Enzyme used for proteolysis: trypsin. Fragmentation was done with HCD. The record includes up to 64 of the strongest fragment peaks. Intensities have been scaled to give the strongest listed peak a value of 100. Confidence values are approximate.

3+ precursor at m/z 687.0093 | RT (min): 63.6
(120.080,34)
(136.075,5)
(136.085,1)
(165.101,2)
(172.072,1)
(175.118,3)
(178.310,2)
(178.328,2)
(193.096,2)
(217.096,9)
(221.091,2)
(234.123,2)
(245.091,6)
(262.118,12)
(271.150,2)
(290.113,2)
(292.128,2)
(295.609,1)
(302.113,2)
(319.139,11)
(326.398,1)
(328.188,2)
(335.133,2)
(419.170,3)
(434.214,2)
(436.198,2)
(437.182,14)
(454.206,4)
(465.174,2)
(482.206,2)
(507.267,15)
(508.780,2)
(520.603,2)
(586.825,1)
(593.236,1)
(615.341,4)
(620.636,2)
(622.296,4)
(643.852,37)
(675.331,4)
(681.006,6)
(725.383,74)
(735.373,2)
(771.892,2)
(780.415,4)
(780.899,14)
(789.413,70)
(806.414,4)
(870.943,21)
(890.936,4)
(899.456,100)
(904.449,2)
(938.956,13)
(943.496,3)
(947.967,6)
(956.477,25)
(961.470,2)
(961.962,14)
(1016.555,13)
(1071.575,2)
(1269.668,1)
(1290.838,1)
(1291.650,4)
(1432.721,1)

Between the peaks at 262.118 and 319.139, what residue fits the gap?
The match is glycine (G): gap 57.021, residue mass 57.021.

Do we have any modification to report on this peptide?
The answer is no.

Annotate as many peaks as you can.
175.118 -> y1 +R, 507.267 -> y4 +FNA, 622.296 -> y5 +D, 735.373 -> y6 +L, 806.414 -> y7 +A, 1016.555 -> y9 +PL, 508.780 -> y9++, 586.825 -> y10++ +R, 615.341 -> y11++ +G, 643.852 -> y12++ +G, 725.383 -> y13++ +Y, 789.413 -> y14++ +Q, 870.943 -> y15++ +Y, 899.456 -> y16++ +G, 956.477 -> y17++ +N, 262.118 -> b2 +FN, 319.139 -> b3 +G, 482.206 -> b4 +Y, 1269.668 -> y12-NH3, 1432.721 -> y13-NH3, 780.899 -> y14-NH3++, 890.936 -> y16-NH3++, 947.967 -> y17-NH3++, 245.091 -> b2-NH3, 302.113 -> b3-NH3, 465.174 -> b4-NH3, 593.236 -> b5-NH3, 234.123 -> a2, 454.206 -> a4, 681.006 -> parent-H2O+++, 172.072 -> internal NG, 193.096 -> internal GY-CO, 221.091 -> internal GY, 271.150 -> internal GGR, 292.128 -> internal YQ, 335.133 -> internal NGY, 434.214 -> internal YGGR, 120.080 -> immonium F, 136.075 -> immonium Y

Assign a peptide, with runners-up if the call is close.
FNGYQYGGRPLALDFNAR
Assignment confidence: very high

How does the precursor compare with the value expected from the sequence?
The computed m/z is 687.0097; the error is therefore -0.5 ppm.

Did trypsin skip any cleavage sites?
Zero missed sites.